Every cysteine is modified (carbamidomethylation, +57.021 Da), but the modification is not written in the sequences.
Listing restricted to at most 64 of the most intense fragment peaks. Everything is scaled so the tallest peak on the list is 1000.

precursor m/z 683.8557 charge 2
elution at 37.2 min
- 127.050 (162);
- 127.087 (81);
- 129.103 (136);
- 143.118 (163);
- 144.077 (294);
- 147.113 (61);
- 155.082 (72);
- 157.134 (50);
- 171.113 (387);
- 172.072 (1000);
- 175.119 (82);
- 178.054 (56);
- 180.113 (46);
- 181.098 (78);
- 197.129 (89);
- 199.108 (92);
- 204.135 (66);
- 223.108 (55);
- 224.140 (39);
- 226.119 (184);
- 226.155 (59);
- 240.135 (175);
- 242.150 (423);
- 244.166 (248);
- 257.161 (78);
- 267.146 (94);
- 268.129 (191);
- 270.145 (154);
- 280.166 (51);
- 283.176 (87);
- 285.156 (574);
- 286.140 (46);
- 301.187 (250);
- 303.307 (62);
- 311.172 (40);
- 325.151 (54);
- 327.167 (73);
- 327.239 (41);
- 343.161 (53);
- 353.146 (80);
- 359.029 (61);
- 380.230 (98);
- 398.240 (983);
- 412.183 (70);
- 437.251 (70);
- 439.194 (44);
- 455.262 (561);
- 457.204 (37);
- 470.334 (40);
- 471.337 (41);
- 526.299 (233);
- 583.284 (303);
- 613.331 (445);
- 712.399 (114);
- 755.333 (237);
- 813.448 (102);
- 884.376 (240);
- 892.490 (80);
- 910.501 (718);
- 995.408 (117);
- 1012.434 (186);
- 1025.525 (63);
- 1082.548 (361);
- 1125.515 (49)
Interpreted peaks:
ion	m/z
GP-CO internal	127.09
y1-H2O+	129.10
GI-CO internal	143.12
a2+	144.08
y1+	147.11
GP internal	155.08
GI internal	171.11
b2+	172.07
PT-H2O internal	181.10
PT internal	199.11
y2+	204.14
AGP internal	226.12
a3+	257.16
b3-H2O+	267.15
b3-NH3+	268.13
y3-H2O+	283.18
b3+	285.16
IGD internal	286.14
y3+	301.19
b4-NH3+	325.15
GIGD internal	343.16
y4-H2O+	380.23
y4+	398.24
b5-H2O+	439.19
y5+	455.26
b5+	457.20
y6+	526.30
y7+	613.33
y8+	712.40
y9+	813.45
y10-H2O+	892.49
y10+	910.50
y11+	1025.53
y12+	1082.55
Interpretation: NGIGDPTVSAGPPGK
P(correct): 0.99
Modifications: none; Calculated mass: 1365.6888 Da; Intensity explained: 70%; Bond coverage: 13 of 14; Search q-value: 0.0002; Organism: Mus musculus; Observed mass: 1365.697 Da; Residues the ladder does not order: N1-G2

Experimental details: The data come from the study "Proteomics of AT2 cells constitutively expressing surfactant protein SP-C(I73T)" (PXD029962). Sample source (organism): Mus musculus. Sample conditions: strain: C57BL/6J; material: isolated lung alveolar type 2 cells; genotype: Sftpc I73T knock-in (I73T/CreERT). Digest: trypsin. Mass spectrometer: Q Exactive HF. Fragmentation method: HCD.